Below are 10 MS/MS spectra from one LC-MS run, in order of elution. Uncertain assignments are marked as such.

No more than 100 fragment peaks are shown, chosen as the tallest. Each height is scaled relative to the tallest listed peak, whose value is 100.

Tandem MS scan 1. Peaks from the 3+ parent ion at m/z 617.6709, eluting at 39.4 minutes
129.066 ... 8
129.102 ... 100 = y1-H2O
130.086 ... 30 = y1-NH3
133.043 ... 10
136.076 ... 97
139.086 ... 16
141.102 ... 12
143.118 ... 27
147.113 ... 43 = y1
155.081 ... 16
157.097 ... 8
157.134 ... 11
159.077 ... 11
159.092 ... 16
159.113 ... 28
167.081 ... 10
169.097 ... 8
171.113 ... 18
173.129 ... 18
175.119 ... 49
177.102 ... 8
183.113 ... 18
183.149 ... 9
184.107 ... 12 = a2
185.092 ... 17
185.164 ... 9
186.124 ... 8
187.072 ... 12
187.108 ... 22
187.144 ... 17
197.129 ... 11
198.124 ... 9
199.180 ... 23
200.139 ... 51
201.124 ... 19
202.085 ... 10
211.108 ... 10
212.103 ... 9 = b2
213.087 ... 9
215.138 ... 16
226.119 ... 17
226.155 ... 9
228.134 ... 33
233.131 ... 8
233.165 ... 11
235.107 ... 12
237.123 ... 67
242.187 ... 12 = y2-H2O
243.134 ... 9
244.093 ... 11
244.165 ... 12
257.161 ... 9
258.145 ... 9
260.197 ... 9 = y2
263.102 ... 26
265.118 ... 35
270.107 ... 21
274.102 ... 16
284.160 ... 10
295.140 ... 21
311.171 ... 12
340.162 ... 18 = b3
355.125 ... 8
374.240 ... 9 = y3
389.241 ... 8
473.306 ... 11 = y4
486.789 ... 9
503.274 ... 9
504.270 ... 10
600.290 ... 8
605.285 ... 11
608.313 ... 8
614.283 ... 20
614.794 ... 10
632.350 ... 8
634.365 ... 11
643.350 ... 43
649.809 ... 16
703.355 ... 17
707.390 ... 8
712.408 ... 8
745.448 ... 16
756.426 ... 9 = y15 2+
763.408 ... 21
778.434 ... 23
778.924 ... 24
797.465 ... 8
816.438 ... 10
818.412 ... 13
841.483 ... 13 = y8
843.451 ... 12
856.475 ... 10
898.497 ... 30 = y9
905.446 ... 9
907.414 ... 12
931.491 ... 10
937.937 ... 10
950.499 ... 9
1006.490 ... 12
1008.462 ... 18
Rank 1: (+57.02)-GPQVSGELKGPGVDVNLK, possible, 40% / something unlisted, possible, 60%

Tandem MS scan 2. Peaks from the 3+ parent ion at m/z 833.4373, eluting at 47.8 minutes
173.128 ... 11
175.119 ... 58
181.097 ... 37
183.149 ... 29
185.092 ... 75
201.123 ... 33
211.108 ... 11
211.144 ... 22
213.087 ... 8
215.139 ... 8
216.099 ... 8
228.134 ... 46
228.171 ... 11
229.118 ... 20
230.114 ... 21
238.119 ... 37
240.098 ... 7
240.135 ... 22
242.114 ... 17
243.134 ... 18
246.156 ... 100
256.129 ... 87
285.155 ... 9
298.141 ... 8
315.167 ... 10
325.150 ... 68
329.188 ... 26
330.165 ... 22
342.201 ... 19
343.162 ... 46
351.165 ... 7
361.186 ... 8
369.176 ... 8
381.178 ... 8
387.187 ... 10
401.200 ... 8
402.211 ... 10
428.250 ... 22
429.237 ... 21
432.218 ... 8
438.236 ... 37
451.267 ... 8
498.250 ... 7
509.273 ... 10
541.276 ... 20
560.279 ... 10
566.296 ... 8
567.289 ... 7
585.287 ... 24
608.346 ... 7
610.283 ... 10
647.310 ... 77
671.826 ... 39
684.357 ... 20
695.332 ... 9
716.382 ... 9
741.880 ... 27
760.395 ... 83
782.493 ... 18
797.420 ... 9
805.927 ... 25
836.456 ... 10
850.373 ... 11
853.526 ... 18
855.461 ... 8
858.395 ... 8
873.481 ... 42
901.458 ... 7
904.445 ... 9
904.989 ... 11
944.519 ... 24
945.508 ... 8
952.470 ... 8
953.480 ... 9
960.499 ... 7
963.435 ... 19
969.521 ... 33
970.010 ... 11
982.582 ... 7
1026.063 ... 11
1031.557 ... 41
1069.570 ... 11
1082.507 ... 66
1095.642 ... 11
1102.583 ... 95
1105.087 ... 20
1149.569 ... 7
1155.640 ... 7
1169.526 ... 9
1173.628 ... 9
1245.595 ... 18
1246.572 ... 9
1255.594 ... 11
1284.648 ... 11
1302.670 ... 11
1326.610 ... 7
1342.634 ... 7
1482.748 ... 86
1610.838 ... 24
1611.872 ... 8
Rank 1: no confident match

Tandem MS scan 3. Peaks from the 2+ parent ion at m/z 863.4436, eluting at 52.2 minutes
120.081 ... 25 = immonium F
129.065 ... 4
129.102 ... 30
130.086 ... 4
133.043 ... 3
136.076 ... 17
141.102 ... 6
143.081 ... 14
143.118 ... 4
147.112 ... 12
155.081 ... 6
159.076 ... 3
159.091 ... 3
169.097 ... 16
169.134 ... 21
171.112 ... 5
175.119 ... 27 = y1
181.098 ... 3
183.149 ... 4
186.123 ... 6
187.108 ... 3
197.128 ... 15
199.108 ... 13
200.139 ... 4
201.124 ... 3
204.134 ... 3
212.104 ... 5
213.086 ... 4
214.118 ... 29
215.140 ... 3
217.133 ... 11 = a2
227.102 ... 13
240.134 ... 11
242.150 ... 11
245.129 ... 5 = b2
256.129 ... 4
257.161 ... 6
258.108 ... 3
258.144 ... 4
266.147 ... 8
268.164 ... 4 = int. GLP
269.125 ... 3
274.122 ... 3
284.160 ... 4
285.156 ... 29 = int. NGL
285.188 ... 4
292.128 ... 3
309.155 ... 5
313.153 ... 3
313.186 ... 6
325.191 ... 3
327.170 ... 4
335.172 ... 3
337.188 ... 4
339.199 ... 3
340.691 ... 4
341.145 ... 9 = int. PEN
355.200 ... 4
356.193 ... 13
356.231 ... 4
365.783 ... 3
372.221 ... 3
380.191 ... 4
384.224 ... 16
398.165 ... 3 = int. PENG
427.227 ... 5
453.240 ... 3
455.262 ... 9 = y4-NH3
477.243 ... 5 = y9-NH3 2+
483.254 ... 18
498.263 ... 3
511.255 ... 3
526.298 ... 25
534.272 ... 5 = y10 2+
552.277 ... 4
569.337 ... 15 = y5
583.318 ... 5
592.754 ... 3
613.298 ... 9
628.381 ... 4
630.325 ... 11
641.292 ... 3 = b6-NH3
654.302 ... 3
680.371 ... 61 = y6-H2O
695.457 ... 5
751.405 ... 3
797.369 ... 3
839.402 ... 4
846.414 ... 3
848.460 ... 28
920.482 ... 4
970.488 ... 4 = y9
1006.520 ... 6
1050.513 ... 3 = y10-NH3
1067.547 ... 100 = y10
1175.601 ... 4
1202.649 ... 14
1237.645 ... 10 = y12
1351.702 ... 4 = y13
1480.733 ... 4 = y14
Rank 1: FPENGLPGSQEPSPLR picked at isotope +1, likely, 75% / something unlisted, unlikely, 25%

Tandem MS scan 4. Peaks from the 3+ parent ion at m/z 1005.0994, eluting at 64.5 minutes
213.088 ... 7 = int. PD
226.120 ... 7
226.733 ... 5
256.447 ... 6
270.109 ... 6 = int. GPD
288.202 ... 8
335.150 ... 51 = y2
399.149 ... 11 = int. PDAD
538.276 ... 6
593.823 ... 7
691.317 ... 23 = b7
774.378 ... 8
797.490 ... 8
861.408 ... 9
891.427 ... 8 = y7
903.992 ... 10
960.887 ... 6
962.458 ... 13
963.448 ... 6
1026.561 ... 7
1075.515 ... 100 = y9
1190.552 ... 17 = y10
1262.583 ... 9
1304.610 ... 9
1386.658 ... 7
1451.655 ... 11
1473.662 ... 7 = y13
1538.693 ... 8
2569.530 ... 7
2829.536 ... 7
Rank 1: FPGTSSNTNC(+57.02)QNSSGPDADPSSLLQDC(+57.02)R picked at isotope +1, possible, 55% / something unlisted, possible, 45%

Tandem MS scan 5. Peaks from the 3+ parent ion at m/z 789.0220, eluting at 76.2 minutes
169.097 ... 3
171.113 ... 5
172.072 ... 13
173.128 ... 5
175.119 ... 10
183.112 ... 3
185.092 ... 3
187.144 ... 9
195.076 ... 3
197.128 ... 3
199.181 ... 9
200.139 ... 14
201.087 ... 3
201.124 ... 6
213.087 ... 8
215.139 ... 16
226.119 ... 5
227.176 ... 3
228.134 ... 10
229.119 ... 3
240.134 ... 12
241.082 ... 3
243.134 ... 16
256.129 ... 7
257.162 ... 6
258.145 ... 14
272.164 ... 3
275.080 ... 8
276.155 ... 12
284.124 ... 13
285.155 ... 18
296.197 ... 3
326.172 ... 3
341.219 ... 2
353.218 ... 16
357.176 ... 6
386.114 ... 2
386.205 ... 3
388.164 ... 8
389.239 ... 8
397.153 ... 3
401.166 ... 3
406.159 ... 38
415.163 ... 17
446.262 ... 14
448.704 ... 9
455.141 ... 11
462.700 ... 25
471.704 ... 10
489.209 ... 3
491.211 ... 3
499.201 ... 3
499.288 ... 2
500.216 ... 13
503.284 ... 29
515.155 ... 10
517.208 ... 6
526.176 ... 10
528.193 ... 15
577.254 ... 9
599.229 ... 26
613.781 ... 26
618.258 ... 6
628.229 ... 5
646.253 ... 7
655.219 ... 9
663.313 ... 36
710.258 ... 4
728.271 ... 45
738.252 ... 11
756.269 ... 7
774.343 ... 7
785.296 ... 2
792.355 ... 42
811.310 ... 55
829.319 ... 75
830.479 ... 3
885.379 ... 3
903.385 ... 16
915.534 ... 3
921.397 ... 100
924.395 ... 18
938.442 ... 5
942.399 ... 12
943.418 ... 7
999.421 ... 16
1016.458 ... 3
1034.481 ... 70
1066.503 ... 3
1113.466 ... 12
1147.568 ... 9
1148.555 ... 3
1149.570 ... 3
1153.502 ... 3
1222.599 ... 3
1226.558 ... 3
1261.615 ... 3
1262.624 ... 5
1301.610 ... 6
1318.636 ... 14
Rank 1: not identified

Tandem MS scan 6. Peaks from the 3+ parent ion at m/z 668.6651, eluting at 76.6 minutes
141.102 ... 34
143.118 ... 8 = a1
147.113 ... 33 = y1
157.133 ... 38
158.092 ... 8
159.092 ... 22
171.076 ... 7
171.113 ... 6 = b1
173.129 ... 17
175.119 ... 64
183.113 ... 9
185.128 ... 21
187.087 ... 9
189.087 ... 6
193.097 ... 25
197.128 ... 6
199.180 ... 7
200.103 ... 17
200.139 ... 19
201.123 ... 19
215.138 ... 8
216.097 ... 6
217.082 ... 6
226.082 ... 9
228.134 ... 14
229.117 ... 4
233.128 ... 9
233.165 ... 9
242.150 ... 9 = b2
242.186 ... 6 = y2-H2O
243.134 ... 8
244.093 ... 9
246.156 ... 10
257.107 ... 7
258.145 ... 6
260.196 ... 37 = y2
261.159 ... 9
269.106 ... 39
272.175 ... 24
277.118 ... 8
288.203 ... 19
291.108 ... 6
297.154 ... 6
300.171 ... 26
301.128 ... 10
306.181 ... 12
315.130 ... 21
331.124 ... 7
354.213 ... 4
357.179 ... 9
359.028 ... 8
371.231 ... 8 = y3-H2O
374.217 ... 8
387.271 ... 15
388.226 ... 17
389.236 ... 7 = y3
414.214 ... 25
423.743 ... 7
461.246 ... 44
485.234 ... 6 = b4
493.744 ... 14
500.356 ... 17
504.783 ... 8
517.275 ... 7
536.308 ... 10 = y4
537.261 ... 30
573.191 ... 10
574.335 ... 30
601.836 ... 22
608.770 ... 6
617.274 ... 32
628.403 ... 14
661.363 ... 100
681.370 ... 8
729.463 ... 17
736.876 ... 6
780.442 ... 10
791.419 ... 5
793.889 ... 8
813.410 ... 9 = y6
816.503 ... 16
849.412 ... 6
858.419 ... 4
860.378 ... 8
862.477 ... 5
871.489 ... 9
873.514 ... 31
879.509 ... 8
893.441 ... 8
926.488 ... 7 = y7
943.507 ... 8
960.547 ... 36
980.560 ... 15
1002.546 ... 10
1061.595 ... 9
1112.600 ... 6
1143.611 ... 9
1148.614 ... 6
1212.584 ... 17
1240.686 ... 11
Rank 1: (+57.02)-IAQDLEMYGINYFEIK, possible, 40% / something unlisted, possible, 60%

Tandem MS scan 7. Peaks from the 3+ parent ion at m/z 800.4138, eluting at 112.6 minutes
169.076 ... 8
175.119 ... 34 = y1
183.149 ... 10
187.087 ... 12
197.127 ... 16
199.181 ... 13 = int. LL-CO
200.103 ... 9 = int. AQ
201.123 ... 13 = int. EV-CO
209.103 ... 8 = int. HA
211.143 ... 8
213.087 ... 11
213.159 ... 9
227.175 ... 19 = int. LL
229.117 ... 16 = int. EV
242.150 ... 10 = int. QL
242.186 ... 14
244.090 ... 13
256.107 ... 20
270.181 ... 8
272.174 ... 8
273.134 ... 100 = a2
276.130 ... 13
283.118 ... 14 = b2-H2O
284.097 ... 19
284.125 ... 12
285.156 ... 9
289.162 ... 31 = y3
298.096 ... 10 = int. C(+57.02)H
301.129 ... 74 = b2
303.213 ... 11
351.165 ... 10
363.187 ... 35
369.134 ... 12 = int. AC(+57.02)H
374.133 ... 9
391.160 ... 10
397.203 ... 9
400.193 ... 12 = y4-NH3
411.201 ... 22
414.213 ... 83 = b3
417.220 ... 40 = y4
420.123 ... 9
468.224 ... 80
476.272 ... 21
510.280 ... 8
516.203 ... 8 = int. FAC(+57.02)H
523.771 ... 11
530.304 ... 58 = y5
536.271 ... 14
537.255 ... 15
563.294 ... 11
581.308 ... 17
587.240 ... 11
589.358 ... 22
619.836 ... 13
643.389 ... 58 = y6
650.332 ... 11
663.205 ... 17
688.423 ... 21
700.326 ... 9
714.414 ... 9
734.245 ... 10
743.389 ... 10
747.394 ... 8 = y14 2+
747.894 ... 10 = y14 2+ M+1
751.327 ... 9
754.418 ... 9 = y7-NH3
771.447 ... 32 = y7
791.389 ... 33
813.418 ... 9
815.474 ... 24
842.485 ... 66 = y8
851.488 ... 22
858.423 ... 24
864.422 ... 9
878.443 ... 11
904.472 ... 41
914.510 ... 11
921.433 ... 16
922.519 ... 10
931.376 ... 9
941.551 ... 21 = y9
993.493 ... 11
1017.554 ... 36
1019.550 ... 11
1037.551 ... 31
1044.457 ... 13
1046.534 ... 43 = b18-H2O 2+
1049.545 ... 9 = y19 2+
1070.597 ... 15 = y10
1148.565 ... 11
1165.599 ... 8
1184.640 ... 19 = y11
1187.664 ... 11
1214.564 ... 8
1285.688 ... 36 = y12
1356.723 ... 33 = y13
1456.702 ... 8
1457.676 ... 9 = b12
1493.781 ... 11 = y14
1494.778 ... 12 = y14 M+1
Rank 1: NWLLFAC(+57.02)HATNEVAQLIQGGR picked at isotope +1, probable, 90%
Cleavages seen: 15 of 20

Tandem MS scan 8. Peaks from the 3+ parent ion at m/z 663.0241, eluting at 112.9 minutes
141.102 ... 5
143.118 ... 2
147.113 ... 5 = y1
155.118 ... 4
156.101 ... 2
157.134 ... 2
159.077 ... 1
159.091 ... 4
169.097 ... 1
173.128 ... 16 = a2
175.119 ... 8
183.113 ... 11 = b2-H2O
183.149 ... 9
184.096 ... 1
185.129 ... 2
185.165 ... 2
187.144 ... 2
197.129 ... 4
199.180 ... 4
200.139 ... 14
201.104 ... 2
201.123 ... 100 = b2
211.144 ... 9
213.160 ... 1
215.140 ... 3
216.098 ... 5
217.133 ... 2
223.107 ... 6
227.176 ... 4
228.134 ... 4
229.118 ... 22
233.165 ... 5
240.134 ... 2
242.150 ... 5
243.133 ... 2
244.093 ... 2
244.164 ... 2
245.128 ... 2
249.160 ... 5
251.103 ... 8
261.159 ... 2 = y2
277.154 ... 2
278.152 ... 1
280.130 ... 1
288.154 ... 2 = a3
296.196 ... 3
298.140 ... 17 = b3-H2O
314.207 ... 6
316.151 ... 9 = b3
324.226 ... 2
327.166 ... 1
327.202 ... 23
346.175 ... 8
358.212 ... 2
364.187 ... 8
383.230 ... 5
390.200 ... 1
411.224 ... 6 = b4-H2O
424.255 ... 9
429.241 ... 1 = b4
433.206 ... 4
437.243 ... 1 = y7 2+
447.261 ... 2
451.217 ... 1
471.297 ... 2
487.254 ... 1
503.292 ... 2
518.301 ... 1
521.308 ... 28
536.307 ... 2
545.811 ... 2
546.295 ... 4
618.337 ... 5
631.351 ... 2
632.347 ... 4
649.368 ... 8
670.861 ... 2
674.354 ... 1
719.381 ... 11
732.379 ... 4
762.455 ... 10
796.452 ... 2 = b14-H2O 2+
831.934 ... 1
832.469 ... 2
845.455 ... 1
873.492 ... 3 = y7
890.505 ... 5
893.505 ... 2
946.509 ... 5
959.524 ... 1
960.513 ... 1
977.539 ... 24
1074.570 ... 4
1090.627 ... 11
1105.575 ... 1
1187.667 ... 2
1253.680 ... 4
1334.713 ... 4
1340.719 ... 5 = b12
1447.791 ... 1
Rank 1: TVDLELEAQIDILRDNK picked at isotope +2, unlikely, 30% / something unlisted, likely, 70%

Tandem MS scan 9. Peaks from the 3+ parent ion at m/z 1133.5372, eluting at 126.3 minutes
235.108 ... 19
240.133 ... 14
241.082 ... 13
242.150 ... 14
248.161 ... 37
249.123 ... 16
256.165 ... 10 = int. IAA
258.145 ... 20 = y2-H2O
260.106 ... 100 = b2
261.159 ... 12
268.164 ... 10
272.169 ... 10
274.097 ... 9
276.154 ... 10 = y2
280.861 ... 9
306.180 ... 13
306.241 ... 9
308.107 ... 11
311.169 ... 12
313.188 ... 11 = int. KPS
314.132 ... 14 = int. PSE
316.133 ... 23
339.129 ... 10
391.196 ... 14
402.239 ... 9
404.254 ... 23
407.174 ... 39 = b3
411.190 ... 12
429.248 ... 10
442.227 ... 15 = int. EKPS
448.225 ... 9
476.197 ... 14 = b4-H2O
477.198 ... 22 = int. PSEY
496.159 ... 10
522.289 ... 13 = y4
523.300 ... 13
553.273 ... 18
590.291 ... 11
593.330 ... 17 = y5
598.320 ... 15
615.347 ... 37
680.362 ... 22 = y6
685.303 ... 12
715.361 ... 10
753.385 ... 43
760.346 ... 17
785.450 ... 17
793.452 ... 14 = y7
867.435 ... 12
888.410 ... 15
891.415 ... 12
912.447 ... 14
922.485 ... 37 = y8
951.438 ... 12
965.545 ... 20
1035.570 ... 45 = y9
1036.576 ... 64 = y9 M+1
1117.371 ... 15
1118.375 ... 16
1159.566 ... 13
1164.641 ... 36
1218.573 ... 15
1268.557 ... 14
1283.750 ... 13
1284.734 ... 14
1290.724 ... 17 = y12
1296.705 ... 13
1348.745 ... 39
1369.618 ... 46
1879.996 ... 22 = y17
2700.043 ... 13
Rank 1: C(+57.02)VFSFESN(+0.98)C(+57.02)QEKPSEYIAAILELSAFVEK picked at isotope +2, possible, 55% / C(+57.02)VFSFESNC(+57.02)Q(+0.98)EKPSEYIAAILELSAFVEK picked at isotope +2, unlikely, 15% / C(+57.02)VFSFESNC(+57.02)QEKPSEYIAAILELSAFVEK picked at isotope +3, unlikely, 15%

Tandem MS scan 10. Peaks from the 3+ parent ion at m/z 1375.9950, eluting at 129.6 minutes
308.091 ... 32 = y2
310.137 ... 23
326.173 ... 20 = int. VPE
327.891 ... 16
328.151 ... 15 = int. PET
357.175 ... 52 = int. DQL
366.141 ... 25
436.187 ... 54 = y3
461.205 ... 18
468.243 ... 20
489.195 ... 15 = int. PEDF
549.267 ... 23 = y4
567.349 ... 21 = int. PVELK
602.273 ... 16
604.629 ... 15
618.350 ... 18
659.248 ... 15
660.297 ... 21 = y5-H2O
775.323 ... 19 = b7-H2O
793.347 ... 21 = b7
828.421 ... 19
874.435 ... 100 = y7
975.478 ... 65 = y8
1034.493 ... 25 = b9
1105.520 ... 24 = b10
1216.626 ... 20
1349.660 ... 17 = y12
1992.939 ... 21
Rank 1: SYDDQLAQIAPETVPEDFILGIEDDTSSVTPVELKC(+57.02)E picked at isotope +2, probable, 90%
Cleavages seen: 9 of 36

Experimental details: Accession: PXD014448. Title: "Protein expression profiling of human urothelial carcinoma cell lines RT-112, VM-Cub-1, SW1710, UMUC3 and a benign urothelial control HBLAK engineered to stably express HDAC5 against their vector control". The sample under study is from Homo sapiens. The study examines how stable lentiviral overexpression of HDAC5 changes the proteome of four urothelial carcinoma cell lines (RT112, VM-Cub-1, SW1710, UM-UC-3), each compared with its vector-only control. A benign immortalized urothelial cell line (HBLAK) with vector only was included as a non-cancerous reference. Cells lysed in urea/thiourea/CHAPS buffer, proteins stacked in acrylamide gel, in-gel trypsin digestion; label-free LC-MS on Ultimate 3000 RSLC with 2 h gradient and Q Exactive Plus, data-dependent top10; MaxQuant LFQ. Sample conditions: strain: VM-CUB-1; material: cultured cells; genotype: empty vector control; health: urothelial carcinoma; medium: DMEM GlutaMAX with 10% fetal calf serum. Proteins were cut into peptides with trypsin. The peptide ions were fragmented by HCD.